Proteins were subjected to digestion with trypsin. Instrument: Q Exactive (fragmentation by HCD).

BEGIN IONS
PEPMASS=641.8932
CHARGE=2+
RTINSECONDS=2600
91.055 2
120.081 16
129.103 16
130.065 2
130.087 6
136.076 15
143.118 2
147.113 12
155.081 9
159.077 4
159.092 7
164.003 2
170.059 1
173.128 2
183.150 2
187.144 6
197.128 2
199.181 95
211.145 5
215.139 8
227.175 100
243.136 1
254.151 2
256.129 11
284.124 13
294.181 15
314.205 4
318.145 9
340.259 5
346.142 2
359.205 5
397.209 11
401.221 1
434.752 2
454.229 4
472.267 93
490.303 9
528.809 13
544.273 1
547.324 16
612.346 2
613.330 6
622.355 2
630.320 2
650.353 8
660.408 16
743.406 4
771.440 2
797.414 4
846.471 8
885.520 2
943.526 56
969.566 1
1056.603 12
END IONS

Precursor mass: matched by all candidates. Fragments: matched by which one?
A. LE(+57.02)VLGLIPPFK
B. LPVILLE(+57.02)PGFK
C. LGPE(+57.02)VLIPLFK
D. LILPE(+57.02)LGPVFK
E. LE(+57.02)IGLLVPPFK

LILPE(+57.02)LGPVFK, candidate D. Number of matched b and y ions: 2 for A, 3 for B, 3 for C, 12 for D and 2 for E.

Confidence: 90%
Annotation:
mz,ion
147.11,y1
294.18,y2
490.30,y4
547.32,y5
660.41,y6
846.47,y7
943.53,y8
472.27,y8++
1056.60,y9
528.81,y9++
227.18,b2
340.26,b3
129.10,y1-H2O
130.09,y1-NH3
199.18,a2
155.08,internal GP
183.15,internal LP-CO
197.13,internal PV
211.15,internal LP
254.15,internal GPV
256.13,internal PE(+57.02)-CO
284.12,internal PE(+57.02)
397.21,internal LPE(+57.02)
401.22,internal GPVF
454.23,internal PE(+57.02)LG
650.35,internal PE(+57.02)LGPV
120.08,Imm-F